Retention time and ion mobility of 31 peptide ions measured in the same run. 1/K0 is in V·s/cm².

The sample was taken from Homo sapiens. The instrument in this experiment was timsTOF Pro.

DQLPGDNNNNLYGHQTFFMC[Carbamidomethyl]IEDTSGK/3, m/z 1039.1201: 74.7 min, 1/K0 1.044
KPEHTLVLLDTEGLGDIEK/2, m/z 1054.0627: 64.4 min, 1/K0 1.218
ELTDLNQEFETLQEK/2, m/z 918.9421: 70.1 min, 1/K0 1.114
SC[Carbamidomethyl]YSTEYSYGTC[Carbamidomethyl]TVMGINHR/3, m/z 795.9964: 51.0 min, 1/K0 1.008
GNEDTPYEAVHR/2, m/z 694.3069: 26.3 min, 1/K0 0.955
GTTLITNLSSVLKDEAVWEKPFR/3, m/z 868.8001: 92.0 min, 1/K0 1.089
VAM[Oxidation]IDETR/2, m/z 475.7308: 20.8 min, 1/K0 0.825
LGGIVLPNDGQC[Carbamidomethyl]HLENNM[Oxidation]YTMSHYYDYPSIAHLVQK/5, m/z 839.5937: 75.4 min, 1/K0 1.031
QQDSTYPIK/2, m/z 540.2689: 25.0 min, 1/K0 0.872
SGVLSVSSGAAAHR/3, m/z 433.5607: 27.5 min, 1/K0 0.775
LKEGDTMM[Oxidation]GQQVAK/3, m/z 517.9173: 22.3 min, 1/K0 0.787
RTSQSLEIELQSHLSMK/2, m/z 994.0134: 53.2 min, 1/K0 1.224
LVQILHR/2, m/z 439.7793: 31.3 min, 1/K0 0.804
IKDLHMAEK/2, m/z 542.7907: 16.4 min, 1/K0 0.875
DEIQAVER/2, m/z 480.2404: 28.8 min, 1/K0 0.811
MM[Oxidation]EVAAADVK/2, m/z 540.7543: 32.5 min, 1/K0 0.862
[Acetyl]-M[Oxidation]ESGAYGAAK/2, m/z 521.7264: 24.4 min, 1/K0 0.880
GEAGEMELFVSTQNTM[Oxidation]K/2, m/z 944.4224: 58.5 min, 1/K0 1.108
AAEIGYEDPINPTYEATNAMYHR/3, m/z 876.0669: 64.4 min, 1/K0 1.069
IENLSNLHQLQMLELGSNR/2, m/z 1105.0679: 71.2 min, 1/K0 1.227
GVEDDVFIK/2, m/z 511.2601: 50.2 min, 1/K0 0.840
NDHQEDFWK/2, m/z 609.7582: 31.6 min, 1/K0 0.897
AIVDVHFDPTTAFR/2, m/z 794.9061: 71.8 min, 1/K0 1.059
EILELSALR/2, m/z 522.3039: 64.7 min, 1/K0 0.867
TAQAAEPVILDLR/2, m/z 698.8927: 63.8 min, 1/K0 0.987
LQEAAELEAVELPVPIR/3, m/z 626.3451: 85.5 min, 1/K0 0.918
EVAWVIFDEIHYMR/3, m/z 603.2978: 89.0 min, 1/K0 0.891
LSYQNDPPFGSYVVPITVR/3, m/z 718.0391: 82.8 min, 1/K0 0.961
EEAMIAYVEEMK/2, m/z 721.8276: 69.7 min, 1/K0 1.015
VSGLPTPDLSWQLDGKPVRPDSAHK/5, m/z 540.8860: 61.7 min, 1/K0 0.856
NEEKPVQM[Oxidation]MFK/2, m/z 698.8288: 31.1 min, 1/K0 0.965